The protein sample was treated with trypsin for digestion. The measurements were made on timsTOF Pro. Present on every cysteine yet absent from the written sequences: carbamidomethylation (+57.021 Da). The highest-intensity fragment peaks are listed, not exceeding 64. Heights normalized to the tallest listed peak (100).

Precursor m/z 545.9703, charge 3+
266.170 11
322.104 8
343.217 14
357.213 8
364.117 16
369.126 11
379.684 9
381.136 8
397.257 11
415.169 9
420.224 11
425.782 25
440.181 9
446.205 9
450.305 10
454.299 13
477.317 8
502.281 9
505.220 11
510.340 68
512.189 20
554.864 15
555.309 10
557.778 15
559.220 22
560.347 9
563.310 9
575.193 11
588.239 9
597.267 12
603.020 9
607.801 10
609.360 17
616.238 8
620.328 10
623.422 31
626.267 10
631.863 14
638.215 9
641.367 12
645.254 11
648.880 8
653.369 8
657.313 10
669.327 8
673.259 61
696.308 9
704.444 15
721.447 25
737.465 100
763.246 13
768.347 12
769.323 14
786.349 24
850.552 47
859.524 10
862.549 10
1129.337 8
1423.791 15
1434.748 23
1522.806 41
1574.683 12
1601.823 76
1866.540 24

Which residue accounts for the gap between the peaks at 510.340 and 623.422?
A gap of 113.082 fits leucine or isoleucine (L/I), residue mass 113.084.

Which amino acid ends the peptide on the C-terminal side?
K (lysine).

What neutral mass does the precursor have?
1634.889 Da; that is (m/z − 1.00728) times 3.

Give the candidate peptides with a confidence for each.
NPEGMSGIINIILHK
Assignment confidence: high, 99%

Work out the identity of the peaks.
381.136 (b4-NH3); 397.257 (y3); 425.782 (y7++); 454.299 (IINI internal); 477.317 (IILH internal); 510.340 (y4); 512.189 (b5-NH3); 559.220 (PEGMSG internal); 616.238 (b6); 623.422 (y5); 673.259 (b7); 737.465 (y6); 768.347 (b8-H2O); 769.323 (b8-NH3); 786.349 (b8); 850.552 (y7)